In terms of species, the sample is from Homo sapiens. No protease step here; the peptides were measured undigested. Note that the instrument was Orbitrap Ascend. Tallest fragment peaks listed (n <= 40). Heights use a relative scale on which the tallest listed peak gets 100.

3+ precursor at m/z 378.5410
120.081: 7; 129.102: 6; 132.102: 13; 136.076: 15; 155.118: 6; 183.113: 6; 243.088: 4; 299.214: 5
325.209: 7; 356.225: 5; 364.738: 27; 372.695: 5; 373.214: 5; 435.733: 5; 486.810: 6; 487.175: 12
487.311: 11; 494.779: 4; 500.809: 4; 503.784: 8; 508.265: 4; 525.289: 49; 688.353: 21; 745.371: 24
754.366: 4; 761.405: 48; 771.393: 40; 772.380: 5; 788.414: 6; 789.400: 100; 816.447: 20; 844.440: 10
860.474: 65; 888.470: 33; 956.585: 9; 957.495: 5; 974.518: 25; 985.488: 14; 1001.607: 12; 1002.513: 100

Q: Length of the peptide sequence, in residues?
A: Residues: 9.

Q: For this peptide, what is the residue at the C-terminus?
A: L/I = leucine or isoleucine.

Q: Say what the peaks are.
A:
132.102  y1 +L
525.289  b4
688.353  b5 +Y
789.400  b6 +T
888.470  b7 +V
1002.513  b8 +N
508.265  b4-NH3
771.393  b6-H2O
772.380  b6-NH3
435.733  b7-H2O++
985.488  b8-NH3
761.405  a6
860.474  a7
974.518  a8
136.076  imm. Y

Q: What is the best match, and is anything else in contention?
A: RPRDYTVNL
Match confidence: firm, 99%